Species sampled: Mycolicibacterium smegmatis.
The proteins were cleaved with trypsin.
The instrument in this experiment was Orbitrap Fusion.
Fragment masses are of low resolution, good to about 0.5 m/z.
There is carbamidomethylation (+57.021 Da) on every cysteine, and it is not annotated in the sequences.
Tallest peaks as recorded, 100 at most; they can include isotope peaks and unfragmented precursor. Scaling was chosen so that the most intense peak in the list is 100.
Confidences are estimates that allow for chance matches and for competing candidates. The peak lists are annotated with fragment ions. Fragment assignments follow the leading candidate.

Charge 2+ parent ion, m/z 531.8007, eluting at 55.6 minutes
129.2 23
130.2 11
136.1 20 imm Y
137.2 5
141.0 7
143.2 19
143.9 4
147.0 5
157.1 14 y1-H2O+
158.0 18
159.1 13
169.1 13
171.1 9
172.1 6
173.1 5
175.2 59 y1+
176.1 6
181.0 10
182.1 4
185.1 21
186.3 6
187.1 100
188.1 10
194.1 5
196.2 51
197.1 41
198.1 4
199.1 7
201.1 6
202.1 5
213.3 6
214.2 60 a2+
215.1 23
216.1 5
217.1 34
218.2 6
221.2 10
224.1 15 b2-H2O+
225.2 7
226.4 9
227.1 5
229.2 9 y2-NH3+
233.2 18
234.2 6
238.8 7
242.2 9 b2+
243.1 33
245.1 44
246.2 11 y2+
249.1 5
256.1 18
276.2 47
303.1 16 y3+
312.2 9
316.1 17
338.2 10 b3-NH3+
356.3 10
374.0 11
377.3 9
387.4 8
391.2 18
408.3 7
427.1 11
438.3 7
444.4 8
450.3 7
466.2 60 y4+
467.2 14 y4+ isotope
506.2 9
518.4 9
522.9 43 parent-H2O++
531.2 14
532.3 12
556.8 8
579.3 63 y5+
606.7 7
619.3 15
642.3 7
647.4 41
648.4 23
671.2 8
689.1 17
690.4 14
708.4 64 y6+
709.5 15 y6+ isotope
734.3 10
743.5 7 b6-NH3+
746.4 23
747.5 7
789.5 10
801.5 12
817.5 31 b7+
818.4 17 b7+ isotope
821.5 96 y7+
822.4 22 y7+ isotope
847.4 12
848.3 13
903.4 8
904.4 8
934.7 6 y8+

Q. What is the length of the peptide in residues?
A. Number of residues: 9.

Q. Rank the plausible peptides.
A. QILELYGAR
Estimated probability: 0.99
Alternatives: n/a

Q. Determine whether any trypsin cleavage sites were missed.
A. Zero.